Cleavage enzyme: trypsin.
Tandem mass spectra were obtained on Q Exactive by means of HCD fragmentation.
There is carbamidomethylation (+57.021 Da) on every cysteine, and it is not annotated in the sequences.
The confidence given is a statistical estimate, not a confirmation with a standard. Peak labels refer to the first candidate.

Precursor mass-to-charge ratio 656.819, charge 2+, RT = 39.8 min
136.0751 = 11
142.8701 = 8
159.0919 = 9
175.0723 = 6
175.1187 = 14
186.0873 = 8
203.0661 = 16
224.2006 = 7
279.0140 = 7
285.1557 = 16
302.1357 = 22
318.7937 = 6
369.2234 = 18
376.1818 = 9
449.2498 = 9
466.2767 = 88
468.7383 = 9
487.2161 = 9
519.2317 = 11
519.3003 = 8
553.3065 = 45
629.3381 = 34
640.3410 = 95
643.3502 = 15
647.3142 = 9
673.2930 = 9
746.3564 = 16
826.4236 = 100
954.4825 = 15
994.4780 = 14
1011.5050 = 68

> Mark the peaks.
| m/z | ion |
|---|---|
| 826.4236 | y7 |
| 640.3410 | y6 |
| 466.2767 | y4 |
| 1011.5050 | y9 |
| 553.3065 | y5 |
| 302.1357 | b3 |
| 369.2234 | y3 |
| 203.0661 | b2 |
| 285.1557 | int VGQ |
| 954.4825 | y8 |
| 994.4780 | y9-NH3 |
| 175.1187 | y1 |
| 468.7383 | y8-H2O²⁺ |
| 159.0919 | immonium W |
| 487.2161 | b5 |
| 673.2930 | b6 |
| 449.2498 | y4-NH3 |
| 186.0873 | int GQ |
| 175.0723 | a2 |

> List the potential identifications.
SDVGQWSSPPPR [very high, 99%]

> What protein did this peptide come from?
Complement decay-accelerating factor, GPI-anchored (Cd55, Q61475), residues 272 to 283.

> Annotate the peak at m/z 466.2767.
The m/z 466.2767 peak is y4, meaning the last 4 residues (PPPR), charge 1+.